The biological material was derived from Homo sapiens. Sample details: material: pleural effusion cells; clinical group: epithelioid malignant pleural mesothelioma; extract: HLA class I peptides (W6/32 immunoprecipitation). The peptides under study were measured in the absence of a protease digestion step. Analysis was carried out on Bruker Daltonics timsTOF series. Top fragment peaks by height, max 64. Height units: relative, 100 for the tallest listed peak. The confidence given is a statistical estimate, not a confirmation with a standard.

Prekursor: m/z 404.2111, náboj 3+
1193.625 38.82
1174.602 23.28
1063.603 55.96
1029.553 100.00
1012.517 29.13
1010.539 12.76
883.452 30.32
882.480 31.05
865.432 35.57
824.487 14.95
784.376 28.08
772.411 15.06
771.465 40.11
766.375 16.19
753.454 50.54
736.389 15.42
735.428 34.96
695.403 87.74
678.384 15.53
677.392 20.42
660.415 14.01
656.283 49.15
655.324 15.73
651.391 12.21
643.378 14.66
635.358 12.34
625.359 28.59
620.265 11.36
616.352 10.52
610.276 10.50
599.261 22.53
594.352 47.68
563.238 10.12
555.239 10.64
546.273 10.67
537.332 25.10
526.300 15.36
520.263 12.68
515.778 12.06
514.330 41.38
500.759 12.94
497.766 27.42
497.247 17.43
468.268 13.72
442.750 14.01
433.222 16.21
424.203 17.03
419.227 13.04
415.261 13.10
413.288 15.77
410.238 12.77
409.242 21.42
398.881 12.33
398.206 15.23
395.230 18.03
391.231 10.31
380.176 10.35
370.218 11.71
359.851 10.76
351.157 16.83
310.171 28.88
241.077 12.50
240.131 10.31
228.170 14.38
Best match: EEEKTGKVKY
Certainty: confident, 99%
Alternative assignments: -
Formula: C53H87N13O19 | Theoretical neutral mass: 1209.6241 Da | Precursor error: -10.4 ppm | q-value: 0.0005 | Species: Homo sapiens | Precursor neutral mass: 1209.611 Da | Order taken from the database: E1-K4
Matched peaks: internal KV 228.17, b2-H2O 241.08, y2 310.17, y3-H2O 391.23, prec-H2O+++ 398.21, y3 409.24, y3 isotope 410.24, internal GKVK 413.29, internal KTGK 415.26, y8-NH3++ 468.27, y4 537.33, y5 594.35, b5-H2O 599.26, b6-H2O 656.28, y6-H2O 677.39, y6-NH3 678.38, y6 695.40, b7-H2O 784.38, b8-H2O 883.45, b9-NH3 1012.52, b9 1029.55